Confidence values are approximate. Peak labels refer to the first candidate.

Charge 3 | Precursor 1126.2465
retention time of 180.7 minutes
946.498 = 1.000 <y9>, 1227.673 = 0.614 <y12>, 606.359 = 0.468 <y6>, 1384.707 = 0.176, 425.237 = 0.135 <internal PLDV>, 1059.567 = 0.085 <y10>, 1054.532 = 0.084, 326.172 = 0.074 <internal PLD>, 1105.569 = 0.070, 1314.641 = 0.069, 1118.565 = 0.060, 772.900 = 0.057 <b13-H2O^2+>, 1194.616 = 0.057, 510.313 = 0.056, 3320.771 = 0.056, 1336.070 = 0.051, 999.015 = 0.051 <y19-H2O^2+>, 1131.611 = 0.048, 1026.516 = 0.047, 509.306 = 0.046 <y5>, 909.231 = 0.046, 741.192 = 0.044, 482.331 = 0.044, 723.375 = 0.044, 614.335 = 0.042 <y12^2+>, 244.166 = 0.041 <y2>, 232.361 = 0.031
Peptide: [Carbamyl]-VPLDVC[Carbamidomethyl]LKAHWLSIEGC[Carbamidomethyl]QPAIPENPPPAPK (about even) / VPLDVC[Carbamidomethyl]LK[Carbamyl]AHWLSIEGC[Carbamidomethyl]QPAIPENPPPAPK (less likely)
Same sequence; the site is what is uncertain.
Measured neutral mass: 3375.718 Da

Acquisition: Species: Homo sapiens. The sample: strain: LoVo. The digest was prepared with trypsin. Fragmentation = HCD.